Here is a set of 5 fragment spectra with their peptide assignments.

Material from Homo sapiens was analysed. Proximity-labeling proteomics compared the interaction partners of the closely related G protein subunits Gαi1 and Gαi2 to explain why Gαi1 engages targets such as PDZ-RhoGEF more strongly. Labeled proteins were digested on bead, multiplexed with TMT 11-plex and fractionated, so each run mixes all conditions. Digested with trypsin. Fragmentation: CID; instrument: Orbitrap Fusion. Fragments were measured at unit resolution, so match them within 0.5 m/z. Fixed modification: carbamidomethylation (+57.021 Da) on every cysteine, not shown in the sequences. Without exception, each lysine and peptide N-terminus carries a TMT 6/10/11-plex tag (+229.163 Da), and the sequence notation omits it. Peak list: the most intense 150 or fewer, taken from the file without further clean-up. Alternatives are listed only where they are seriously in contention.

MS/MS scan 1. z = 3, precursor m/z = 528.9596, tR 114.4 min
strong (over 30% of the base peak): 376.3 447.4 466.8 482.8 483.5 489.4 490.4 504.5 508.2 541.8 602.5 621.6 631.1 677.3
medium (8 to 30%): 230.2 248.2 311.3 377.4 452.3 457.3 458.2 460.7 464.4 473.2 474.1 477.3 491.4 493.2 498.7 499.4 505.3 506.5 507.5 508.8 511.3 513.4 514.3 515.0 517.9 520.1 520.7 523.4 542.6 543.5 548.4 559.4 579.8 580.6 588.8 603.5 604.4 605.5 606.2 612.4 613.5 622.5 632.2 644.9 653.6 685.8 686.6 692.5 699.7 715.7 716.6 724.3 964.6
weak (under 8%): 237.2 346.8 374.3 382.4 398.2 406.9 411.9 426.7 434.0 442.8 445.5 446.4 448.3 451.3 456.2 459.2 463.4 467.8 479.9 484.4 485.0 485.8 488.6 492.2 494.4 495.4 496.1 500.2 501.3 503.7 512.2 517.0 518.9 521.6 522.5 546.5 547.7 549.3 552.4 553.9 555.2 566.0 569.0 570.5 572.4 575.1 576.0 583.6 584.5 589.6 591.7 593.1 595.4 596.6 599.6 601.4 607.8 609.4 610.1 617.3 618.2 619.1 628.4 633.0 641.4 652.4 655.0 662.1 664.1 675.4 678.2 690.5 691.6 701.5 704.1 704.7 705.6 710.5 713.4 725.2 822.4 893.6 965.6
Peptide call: QVFSMAAMNK
Confidence: 99%
Precursor error: +0.0 ppm
Observed mass: 1583.857 Da
Peak labels:
376.3  y1
490.4  y2
621.6  y3
692.5  y4
457.3  b2
822.4  b5
893.6  b6
447.4  b6^2
964.6  b7
482.8  b7^2
548.4  b8^2
605.5  b9^2 or y9-18^2
377.4  y1 iso1
458.2  b2 iso1
622.5  y3 iso1
965.6  b7 iso1

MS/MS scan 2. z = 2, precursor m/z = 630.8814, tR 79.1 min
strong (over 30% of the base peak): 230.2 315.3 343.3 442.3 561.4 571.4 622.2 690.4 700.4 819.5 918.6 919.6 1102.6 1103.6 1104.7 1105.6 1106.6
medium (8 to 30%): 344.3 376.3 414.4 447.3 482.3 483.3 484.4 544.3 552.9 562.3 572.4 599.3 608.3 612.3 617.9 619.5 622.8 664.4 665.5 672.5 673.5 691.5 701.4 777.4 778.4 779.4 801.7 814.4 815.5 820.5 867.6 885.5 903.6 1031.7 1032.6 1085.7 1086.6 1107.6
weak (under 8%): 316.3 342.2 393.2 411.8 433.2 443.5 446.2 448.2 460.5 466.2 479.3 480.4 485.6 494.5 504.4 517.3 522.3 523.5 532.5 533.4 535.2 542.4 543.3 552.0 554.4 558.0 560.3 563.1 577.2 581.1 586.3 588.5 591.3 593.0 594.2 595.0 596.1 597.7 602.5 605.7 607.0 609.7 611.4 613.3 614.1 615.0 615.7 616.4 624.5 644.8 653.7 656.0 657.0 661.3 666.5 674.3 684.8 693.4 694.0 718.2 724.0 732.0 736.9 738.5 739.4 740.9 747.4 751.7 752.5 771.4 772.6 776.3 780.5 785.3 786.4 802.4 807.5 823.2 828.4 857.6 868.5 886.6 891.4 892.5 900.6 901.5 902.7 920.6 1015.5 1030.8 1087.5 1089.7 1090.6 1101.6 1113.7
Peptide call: LVEENAK
Confidence: 98%
Precursor error: -0.7 ppm
Observed mass: 1259.748 Da
Peak labels:
376.3  y1
447.3  y2
561.4  y3
690.4  y4
819.5  y5
918.6  y6
343.3  b1
442.3  b2
571.4  b3
700.4  b4
814.4  b5
885.5  b6
544.3  y3-17
900.6  y6-18
867.6  b6-18
315.3  a1
414.4  a2
672.5  a4 or y4-18
622.2  parent-18^2
443.5  b2 iso1
448.2  y2 iso1
562.3  y3 iso1
572.4  b3 iso1
691.5  y4 iso1
701.4  b4 iso1
820.5  y5 iso1
886.6  b6 iso1
919.6  y6 iso1

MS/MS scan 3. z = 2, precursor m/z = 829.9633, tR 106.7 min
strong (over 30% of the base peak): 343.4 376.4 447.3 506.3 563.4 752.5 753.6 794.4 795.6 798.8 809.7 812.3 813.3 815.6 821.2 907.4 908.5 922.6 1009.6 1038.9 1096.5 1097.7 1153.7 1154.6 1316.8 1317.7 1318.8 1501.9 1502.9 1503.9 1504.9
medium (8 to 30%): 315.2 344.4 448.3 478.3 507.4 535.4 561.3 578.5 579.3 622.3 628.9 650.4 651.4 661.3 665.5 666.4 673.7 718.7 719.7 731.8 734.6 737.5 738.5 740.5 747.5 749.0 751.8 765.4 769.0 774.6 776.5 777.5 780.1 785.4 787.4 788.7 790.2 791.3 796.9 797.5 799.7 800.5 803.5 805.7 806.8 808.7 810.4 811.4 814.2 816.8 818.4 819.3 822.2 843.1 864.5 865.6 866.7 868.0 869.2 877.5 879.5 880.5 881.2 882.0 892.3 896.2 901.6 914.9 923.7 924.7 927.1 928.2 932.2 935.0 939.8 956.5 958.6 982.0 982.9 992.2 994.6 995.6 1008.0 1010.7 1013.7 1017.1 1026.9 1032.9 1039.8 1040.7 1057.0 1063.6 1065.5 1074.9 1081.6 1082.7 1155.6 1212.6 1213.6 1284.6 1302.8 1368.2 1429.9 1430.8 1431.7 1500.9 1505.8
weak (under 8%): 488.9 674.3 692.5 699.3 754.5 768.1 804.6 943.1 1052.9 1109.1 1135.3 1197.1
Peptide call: LYGSSGISSMAK
Confidence: 99%
Precursor error: +0.3 ppm
Observed mass: 1657.912 Da
Peak labels:
376.4  y1
447.3  y2
578.5  y3
665.5  y4
752.5  y5
865.6  y6
922.6  y7
1009.6  y8
1096.5  y9
1153.7  y10
1316.8  y11
343.4  b1
506.3  b2
563.4  b3
650.4  b4
737.5  b5
794.4  b6
907.4  b7
994.6  b8
1081.6  b9
1212.6  b10
776.5  b6-18
1063.6  b9-18
315.2  a1
478.3  a2
535.4  a3
821.2  parent-18^2
448.3  y2 iso1
507.4  b2 iso1
866.7  y6 iso1
908.5  b7 iso1
923.7  y7 iso1
1010.7  y8 iso1

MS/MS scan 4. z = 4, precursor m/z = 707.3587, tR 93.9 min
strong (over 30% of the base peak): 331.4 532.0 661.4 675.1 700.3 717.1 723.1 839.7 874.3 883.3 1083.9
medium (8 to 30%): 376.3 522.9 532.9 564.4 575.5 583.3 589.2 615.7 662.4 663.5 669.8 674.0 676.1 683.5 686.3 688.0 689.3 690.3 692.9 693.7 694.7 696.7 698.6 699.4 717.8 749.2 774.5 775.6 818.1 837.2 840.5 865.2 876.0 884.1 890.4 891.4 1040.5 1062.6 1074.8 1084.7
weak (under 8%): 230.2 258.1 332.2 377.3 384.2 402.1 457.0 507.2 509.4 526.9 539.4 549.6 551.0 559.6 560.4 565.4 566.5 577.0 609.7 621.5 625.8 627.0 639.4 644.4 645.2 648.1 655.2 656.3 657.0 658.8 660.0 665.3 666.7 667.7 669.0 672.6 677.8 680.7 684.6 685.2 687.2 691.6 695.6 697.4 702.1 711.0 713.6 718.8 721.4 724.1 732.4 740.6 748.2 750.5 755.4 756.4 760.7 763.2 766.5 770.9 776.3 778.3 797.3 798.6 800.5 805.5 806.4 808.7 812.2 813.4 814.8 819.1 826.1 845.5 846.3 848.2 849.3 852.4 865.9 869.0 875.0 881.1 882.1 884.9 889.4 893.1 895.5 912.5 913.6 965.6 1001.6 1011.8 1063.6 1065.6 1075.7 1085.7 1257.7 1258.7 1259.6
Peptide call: DGLHFLPHASSSAQSPCGSPGMK
Confidence: 99%
Precursor error: +2.2 ppm
Observed mass: 2825.406 Da
Peak labels:
376.3  y1
507.2  y2
564.4  y3
661.4  y4
331.4  y4^2
1062.6  y8
532.0  y8^2
575.5  y9^2
675.1  y11^2
912.5  b6
696.7  b11^2
839.7  b14^2
883.3  b15^2
589.2  b15^3
1083.9  b19^2
723.1  b19^3
377.3  y1 iso1
565.4  y3 iso1
662.4  y4 iso1
1063.6  y8 iso1

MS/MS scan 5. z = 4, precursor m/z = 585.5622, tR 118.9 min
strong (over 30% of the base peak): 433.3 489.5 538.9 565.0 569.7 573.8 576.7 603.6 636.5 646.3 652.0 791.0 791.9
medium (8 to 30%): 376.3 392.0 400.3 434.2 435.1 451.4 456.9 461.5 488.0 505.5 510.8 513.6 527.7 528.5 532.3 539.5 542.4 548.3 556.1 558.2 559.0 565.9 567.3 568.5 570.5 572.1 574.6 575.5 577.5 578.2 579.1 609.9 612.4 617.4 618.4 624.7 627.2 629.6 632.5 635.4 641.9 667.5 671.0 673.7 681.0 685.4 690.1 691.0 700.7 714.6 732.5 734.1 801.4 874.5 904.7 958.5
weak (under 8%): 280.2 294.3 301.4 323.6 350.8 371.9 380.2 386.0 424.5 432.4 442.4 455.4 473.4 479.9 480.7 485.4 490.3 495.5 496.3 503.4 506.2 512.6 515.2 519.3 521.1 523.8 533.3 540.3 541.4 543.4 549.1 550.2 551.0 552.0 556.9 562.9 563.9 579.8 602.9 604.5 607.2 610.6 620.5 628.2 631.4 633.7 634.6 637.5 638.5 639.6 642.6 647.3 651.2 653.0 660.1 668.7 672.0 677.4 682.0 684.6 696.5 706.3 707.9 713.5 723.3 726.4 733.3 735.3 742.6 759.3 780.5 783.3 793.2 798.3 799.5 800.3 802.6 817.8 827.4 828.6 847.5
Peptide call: KDFNLPEYDLNVEER
Confidence: 98%
Precursor error: -0.6 ppm
Observed mass: 2338.220 Da
Peak labels:
433.3  y3
532.3  y4
646.3  y5
759.3  y6
874.5  y7
632.5  y10^2
538.9  b5^2
652.0  b7^2
791.0  b9^2
904.7  b11^2
685.4  b2-17
434.2  y3 iso1
533.3  y4 iso1
647.3  y5 iso1